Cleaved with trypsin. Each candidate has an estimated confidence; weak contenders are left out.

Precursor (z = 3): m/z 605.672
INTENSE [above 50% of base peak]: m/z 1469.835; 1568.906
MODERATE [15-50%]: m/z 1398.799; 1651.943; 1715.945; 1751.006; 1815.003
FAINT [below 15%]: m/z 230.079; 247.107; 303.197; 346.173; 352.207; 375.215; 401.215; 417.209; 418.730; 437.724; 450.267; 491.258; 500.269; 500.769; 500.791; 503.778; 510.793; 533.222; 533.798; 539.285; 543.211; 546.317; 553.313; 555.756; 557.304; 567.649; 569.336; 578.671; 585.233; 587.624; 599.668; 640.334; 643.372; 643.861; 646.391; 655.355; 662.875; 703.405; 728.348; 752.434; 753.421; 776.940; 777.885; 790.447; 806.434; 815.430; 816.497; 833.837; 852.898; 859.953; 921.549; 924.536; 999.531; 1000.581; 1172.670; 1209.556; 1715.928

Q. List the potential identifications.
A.
  VM[+15.9949]VALREPSLGPVFGVK | 0.99

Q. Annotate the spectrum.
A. y15 = 1568.91, y14 = 1469.84, parent = 1815.00, y16 = 1715.95, y13 = 1398.80, y16-CH4SO = 1651.94, b2 = 247.11, y6 = 646.39, y7 = 703.41, y3 = 303.20, y4 = 450.27, y8 = 816.50, b7 = 815.43, b3 = 346.17, b9-H2O++ = 491.26, y10++ = 500.79, internal GPVF = 401.22, y7++ = 352.21, b9++ = 500.27, y12++ = 643.37, y10 = 1000.58, b9 = 999.53, b4 = 417.21, parent-H2O+++ = 599.67

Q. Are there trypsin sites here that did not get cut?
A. 1 missed, following R6.

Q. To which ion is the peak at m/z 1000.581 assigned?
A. m/z 1000.581 represents y10, namely the last 10 residues (PSLGPVFGVK), charge 1+.